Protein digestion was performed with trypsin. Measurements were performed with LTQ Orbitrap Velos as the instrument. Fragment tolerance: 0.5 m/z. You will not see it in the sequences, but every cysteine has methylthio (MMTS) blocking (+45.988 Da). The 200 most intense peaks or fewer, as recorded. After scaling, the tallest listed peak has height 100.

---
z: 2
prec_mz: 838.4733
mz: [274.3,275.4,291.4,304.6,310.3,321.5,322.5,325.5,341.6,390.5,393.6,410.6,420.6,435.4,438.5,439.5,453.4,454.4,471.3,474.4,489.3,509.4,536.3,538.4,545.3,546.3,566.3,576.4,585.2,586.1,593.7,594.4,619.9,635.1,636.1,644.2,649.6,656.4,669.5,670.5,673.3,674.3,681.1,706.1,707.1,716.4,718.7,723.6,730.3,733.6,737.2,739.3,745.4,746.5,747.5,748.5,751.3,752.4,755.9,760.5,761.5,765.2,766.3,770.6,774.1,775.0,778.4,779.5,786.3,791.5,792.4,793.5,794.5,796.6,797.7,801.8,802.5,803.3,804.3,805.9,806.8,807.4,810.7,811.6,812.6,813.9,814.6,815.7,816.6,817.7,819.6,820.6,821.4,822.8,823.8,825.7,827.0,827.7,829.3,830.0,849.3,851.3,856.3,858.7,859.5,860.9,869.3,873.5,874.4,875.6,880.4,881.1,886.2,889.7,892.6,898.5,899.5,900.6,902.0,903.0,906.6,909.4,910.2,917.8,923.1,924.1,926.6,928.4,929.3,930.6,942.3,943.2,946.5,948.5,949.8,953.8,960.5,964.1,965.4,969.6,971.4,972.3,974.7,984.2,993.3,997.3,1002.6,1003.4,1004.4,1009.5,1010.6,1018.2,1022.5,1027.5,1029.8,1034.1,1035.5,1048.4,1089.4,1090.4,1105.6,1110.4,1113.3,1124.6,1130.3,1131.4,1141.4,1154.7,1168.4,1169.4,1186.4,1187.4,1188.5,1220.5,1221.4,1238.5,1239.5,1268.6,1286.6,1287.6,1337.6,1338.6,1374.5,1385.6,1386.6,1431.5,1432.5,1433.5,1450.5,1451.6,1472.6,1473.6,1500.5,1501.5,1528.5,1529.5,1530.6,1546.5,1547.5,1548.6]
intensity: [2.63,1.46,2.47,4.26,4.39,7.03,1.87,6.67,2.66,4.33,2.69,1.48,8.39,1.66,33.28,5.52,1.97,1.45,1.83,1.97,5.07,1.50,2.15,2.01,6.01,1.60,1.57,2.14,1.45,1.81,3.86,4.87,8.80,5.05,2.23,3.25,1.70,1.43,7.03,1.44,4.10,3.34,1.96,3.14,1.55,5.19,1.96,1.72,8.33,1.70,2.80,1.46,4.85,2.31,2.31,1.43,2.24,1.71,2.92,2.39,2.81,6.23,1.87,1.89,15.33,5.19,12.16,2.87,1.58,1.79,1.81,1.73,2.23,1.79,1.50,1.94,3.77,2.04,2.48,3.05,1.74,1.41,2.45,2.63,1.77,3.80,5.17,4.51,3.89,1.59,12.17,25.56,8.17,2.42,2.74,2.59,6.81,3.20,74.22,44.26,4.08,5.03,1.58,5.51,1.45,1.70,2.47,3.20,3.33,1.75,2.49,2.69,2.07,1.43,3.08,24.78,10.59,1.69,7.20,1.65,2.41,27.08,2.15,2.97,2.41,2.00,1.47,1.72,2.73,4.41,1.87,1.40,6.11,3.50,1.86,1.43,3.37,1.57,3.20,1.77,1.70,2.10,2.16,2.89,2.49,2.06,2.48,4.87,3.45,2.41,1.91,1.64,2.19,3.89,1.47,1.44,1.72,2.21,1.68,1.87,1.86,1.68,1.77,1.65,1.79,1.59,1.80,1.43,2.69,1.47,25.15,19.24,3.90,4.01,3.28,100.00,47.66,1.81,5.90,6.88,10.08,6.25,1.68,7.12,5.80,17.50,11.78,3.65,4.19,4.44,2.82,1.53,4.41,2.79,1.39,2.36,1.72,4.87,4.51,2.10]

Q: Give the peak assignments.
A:
- 489.3: y5
- 576.4: y6
- 673.3: y7
- 730.3: y8
- 898.5: y10
- 1027.5: y11
- 1238.5: y13
- 619.9: y13++
- 1337.6: y14
- 774.1: y16++
- 778.4: b7
- 946.5: b9
- 1003.4: b10
- 1286.6: b13
- 1385.6: b14
- 1472.6: b15
- 880.4: y10-H2O
- 1009.5: y11-H2O
- 1220.5: y13-H2O
- 760.5: b7-H2O
- 438.5: b4 or b8++
- 829.3: precursor-H2O++
- 779.5: b7 iso1
- 899.5: y10 iso1
- 1004.4: b10 iso1
- 1010.6: y11-H2O iso1
- 1221.4: y13-H2O iso1
- 1239.5: y13 iso1
- 1338.6: y14 iso1
- 1386.6: b14 iso1
- 1473.6: b15 iso1

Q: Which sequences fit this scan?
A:
* KPLVPNEPAGPSVVSGK [99%]

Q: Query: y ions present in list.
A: y5, y6, y7, y8, y10, y11, y13, y14 and y16.

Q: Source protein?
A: 4-aminobutyrate aminotransferase (BEMITA_LOCUS2165, A0A9P0A3I9), residues 40 to 56.

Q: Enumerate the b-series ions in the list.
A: b7, b9, b10, b13, b14 and b15.